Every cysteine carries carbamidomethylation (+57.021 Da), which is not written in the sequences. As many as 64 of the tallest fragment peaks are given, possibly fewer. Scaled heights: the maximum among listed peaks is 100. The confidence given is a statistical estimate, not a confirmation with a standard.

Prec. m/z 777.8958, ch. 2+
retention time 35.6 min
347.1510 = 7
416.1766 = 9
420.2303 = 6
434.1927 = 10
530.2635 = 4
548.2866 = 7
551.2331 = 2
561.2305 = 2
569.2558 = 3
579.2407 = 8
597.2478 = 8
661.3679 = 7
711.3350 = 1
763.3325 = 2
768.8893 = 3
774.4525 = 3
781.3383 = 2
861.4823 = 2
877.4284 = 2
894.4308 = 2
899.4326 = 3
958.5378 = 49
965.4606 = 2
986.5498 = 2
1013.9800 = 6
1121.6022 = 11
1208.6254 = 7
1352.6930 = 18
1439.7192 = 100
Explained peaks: [(569.2558, "y5"), (781.3383, "y7 +PD"), (894.4308, "y8 +L"), (661.3679, "b6"), (774.4525, "b7 +L"), (763.3325, "y7-H2O"), (768.8893, "precursor-H2O^2")]
Ranking:
#1 LYAKGQLPDYSDGK, low

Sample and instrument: The sample was prepared from Arabidopsis thaliana. Sample details: strain: Col-0; time: 2.5 weeks growth; medium: soil, 16 hour photoperiod. The proteins underwent trypsin digestion. For these measurements the instrument was Q Exactive.